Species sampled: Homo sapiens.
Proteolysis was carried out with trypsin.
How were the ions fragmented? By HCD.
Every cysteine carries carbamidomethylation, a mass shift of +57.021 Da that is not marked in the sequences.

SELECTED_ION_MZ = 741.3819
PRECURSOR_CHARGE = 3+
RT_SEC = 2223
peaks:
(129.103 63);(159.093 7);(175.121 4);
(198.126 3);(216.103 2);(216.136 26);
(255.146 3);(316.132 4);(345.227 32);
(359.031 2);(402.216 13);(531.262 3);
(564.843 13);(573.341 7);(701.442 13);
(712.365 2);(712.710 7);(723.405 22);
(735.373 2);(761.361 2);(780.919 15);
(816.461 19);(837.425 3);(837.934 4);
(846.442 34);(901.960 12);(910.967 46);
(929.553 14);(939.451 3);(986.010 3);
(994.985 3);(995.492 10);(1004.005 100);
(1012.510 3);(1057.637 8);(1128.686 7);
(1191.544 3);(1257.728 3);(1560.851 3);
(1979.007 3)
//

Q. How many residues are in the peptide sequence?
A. 19 residues in total.

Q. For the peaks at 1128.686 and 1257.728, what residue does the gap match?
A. Gap of 129.042 observed, consistent with residue mass 129.043 for glutamate (E).

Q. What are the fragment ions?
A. 159.093 = imm. W; 175.121 = y1; 198.126 = b2-H2O; 216.136 = b2; 316.132 = internal-WE; 345.227 = y3; 402.216 = b3; 531.262 = b4; 564.843 = y10²⁺; 573.341 = y5; 701.442 = y6; 723.405 = y13²⁺; 735.373 = parent-H2O³⁺; 761.361 = b13²⁺; 780.919 = y14²⁺; 816.461 = y7; 837.425 = y15-H2O²⁺; 837.934 = y15-NH3²⁺; 846.442 = y15²⁺; 901.960 = y16-H2O²⁺; 910.967 = y16²⁺; 929.553 = y8; 939.451 = b16²⁺; 994.985 = y17-H2O²⁺; 995.492 = y17-NH3²⁺; 1004.005 = y17²⁺; 1057.637 = y9; 1128.686 = y10; 1257.728 = y11; 1560.851 = y14

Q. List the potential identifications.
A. SKWEMDTSEAKLDKLDGLR 0.99

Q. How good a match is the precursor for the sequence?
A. The m/z should be 741.3756 in theory, so the error is +8.5 ppm.